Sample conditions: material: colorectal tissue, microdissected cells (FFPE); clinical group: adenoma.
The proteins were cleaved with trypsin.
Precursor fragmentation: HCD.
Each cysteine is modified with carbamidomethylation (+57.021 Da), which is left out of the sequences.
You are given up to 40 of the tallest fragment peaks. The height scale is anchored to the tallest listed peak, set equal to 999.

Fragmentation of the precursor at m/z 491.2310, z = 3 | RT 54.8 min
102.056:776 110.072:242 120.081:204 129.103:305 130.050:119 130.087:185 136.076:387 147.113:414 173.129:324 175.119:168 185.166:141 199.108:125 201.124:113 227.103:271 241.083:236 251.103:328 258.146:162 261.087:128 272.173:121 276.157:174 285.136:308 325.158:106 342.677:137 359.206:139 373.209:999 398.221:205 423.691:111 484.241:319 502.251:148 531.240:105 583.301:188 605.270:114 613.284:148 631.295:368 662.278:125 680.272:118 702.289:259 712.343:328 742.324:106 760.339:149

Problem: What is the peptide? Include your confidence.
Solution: LFHANEEEEPEK - 0.99

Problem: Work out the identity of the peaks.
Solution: 102.056 immonium E, 110.072 immonium H, 120.081 immonium F, 129.103 y1-H2O, 130.087 y1-NH3, 147.113 y1, 199.108 internal EP-CO, 227.103 internal EP, 258.146 y2-H2O, 276.157 y2, 285.136 internal FH, 373.209 y3, 398.221 b3, 484.241 y4-H2O, 502.251 y4, 583.301 b5, 613.284 y5-H2O, 631.295 y5, 712.343 b6, 742.324 y6-H2O, 760.339 y6